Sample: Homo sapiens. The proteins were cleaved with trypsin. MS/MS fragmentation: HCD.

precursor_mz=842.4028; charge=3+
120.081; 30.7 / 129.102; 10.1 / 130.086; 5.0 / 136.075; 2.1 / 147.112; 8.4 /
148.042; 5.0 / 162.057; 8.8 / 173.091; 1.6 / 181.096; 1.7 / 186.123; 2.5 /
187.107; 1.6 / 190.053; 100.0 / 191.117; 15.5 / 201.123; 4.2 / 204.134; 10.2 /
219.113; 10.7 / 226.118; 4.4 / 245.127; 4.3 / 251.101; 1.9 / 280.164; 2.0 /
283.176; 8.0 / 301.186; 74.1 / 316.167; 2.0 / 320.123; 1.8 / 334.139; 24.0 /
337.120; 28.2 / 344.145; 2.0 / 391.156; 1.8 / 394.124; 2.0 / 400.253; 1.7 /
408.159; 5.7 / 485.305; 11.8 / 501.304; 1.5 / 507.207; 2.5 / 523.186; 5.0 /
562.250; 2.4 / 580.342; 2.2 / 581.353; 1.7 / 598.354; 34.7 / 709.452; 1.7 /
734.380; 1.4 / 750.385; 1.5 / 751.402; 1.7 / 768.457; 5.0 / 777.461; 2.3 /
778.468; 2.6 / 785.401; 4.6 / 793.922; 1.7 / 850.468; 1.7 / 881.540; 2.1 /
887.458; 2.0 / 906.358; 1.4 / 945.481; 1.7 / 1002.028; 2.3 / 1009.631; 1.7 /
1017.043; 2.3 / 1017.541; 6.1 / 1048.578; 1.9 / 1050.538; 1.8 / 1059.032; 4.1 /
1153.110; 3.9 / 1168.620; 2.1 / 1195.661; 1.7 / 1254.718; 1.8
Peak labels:
  120.081 immonium F
  129.102 y1-H2O
  130.086 y1-NH3
  136.075 immonium Y
  147.112 y1
  186.123 y2-H2O
  187.107 y2-NH3
  204.134 y2
  283.176 y3-H2O
  301.186 y3
  334.139 internal-FAD
  344.145 internal-DLD
  394.124 internal-DYD
  400.253 y4
  501.304 y5
  507.207 internal-DLDY
  580.342 y6-H2O
  598.354 y6
  768.457 y8
  881.540 y9
  887.458 y16²⁺
  1009.631 y10
  1059.032 y19²⁺
Leading candidate: (carb)-M(ox)FADLDYDIEEDKLGIPTVPGK [confident]
PTMs: carbamylation on the N-terminus and oxidation on M1
Molecular formula: C112H173N25O39S
Monoisotopic mass: 2524.2043 Da
Precursor error: -7.0 ppm
Intensity explained: 47%
Backbone bonds with an ion: 11 of 21
Protein match: PRKCA-binding protein (PICK1, Q9NRD5)
Taxon: Homo sapiens
Order not fixed by the main ion series: M1-A3, D4-D6, Y7-D12, G15-I16